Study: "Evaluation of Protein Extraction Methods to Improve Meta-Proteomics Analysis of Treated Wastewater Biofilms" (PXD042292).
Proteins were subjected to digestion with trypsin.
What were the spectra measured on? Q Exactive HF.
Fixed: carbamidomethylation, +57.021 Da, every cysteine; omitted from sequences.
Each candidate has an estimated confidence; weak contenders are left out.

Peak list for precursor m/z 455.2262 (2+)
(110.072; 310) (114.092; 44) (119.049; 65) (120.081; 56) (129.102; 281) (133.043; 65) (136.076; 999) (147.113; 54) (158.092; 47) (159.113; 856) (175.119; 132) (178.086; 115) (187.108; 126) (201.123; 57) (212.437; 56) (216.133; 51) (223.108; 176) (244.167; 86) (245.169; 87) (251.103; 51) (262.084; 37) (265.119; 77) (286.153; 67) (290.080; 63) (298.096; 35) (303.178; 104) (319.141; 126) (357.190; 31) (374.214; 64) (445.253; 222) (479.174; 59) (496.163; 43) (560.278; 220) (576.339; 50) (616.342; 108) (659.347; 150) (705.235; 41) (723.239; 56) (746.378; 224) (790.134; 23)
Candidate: YSVDAAQR
How sure: 0.99
Also possible: -
Mods: none; Elemental formula: C38H60N12O14; Calculated monoisotopic mass: 908.4352 Da; Bonds covered: 7 of 7; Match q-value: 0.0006; From protein: Outer membrane protein assembly factor BamD (bamD, S7WVL1); Protein positions: 169-176; Species: Acinetobacter junii; Observed mass: 908.438 Da
Assigned peaks: 136.076 imm. Y; 158.092 y_1-NH3+; 159.113 SV-CO internal; 175.119 y_1+; 187.108 SV internal; 223.108 a_2+; 251.103 b_2+; 286.153 y_2-NH3+; 303.178 y_2+; 357.190 y_3-NH3+; 374.214 y_3+; 445.253 y_4+; 560.278 y_5+; 659.347 y_6+; 746.378 y_7+